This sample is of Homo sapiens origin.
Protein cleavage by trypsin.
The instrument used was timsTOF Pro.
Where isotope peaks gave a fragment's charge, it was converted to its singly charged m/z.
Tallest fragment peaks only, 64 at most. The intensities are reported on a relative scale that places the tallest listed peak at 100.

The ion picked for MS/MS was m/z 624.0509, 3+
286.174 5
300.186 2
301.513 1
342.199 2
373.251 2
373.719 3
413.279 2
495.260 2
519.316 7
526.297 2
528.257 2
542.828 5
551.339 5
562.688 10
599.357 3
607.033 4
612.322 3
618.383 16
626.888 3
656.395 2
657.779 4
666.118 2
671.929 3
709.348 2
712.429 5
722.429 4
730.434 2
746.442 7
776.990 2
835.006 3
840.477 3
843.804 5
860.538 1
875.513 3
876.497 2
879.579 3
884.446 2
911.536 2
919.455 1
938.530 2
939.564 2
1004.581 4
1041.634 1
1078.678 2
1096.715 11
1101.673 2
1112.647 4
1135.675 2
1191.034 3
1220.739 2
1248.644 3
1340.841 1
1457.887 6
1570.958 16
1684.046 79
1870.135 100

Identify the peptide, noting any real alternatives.
SVLLDKIKNLQVALTSK - very high

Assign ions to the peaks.
m/z 373.72: y7 2+
m/z 413.28: b4
m/z 519.32: y5
m/z 542.83: y10-NH3 2+
m/z 551.34: y10 2+
m/z 599.36: y11-NH3 2+
m/z 618.38: y6
m/z 626.89: b11 2+
m/z 656.40: b6
m/z 671.93: y12 2+
m/z 746.44: y7
m/z 879.58: b8-H2O
m/z 1101.67: y10
m/z 1457.89: y13
m/z 1570.96: y14
m/z 1684.05: y15
m/z 1870.14: precursor